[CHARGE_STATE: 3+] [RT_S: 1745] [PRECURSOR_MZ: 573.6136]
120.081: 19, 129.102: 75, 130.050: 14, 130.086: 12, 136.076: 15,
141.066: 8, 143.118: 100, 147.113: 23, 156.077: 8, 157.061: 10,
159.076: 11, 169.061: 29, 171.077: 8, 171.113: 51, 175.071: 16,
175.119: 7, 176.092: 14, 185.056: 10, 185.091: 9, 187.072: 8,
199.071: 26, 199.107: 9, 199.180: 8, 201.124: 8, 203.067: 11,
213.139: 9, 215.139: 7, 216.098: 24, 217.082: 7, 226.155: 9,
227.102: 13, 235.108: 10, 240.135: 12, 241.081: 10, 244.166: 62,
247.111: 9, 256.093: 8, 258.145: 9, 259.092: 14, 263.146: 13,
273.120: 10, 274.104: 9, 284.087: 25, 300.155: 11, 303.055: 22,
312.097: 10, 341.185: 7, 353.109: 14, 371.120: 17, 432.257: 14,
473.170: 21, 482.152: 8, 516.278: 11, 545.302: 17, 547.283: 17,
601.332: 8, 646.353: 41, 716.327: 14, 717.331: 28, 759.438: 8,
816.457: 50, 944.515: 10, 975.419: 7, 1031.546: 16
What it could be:
1) EGDSEGLSQGLVDREK (secure, 99%)
PTMs: none
Chemical formula: C69H115N21O30
Theoretical neutral mass: 1717.8119 Da
Share of listed intensity explained: 37%
Precursor neutral mass: 1717.819 Da
Residues whose order the peaks leave open: E1-G2, D3-E5, G6-L7, R14-E15
Peaks accounted for: {"147.113": "y1", "432.257": "y3", "547.283": "y4", "646.353": "y5", "759.438": "y6", "816.457": "y7", "944.515": "y8", "1031.546": "y9", "516.278": "y9²⁺", "601.332": "y11²⁺", "187.072": "b2", "129.102": "y1-H2O", "130.086": "y1-NH3", "258.145": "y2-H2O", "169.061": "b2-H2O", "284.087": "b3-H2O", "371.120": "b4-H2O", "159.076": "a2", "274.104": "a3", "273.120": "int SQG", "300.155": "int EGL"}

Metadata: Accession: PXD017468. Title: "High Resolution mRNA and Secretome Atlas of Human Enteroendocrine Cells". The sample under study is from Homo sapiens. Conditioned medium collected 24 h after 10 µM forskolin stimulation; 10 kDa filtrate peptides desalted by C18 and SCX STAGE tips; nano-LC on Poroshell C18 (95 min gradient), Orbitrap HF-X, data-dependent top-15 HCD. Peptides were produced with trypsin as the protease. Peptides were fragmented with HCD.